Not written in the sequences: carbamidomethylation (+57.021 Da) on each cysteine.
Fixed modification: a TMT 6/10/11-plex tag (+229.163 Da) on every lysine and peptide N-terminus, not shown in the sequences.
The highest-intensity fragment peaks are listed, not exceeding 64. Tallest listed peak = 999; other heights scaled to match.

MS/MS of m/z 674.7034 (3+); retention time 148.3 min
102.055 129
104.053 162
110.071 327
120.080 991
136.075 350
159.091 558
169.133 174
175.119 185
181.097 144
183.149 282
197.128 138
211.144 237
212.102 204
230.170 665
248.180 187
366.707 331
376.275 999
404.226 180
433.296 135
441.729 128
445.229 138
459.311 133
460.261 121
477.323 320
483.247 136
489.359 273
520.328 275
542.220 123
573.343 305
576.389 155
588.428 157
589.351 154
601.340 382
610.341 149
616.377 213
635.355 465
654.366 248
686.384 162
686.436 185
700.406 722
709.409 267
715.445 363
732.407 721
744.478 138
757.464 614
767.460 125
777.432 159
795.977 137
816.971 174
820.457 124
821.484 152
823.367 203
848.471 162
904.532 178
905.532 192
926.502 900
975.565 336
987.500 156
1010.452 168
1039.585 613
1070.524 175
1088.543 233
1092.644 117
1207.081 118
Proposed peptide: ETIIAFAWEPN(+0.98)GSK
Posterior probability: 99%
PTMs: deamidation on N11 | Formula: C88[13C]8H146N18[15N]2O27 | Calculated mass: 2021.0875 Da | Matched intensity: 39% | Protein: Eukaryotic translation initiation factor 3 subunit B (EIF3B, A0ABI7W587) | Residues: 558-571 | Organism: Felis catus | Precursor neutral mass: 2021.088 Da | Residues the ladder does not order: E1-T2, I4-A5, W8-E9, G12-S13
Marked peaks: 102.055 is imm(E), 120.080 is imm(F), 159.091 is imm(W), 230.170 is intact tag, 366.707 is y5²⁺, 376.275 is y1, 460.261 is b2, 520.328 is y3, 573.343 is b3, 635.355 is y4, 732.407 is y5, 757.464 is b5, 904.532 is b6, 905.532 is b6+i, 975.565 is b7

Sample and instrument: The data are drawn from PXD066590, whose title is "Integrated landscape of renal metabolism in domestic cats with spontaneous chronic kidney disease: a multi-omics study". The sample was obtained from Felis catus. The sample: material: kidney cortex. The peptides come from proteins digested with trypsin. These spectra were measured on Orbitrap Fusion Lumos.